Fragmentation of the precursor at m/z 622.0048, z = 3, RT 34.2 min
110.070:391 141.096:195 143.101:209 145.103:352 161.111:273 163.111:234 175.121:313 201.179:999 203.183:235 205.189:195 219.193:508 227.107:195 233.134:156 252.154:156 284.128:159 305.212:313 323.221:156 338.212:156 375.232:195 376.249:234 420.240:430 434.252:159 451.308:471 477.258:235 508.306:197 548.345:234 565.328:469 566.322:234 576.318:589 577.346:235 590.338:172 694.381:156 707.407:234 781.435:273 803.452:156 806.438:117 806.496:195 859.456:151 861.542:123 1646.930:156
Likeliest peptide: [+304.2054]-DGVPEGAQLQGPVHR
Confidence: 99%
Mods: an iTRAQ 8-plex tag on the N-terminus
Calculated mass: 1862.9906 Da
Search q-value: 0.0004
Source protein: Y-box-binding protein 3 (YBX3, P16989)
Taxon: Homo sapiens
Measured neutral mass: 1862.993 Da
Matched peaks: y5 = 565.33, b1 = 420.24, imm. H = 110.07, y1 = 175.12, b2 = 477.26, a3 = 548.35, y4 = 508.31, int. PEG = 284.13, y13^2+ = 694.38, b6 = 859.46

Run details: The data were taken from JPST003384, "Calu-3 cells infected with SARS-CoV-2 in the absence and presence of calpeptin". Taxonomy: Homo sapiens. Conditions of this sample: strain: Calu-3; material: cells. The protease used was trypsin. Acquired on TripleTOF 5600.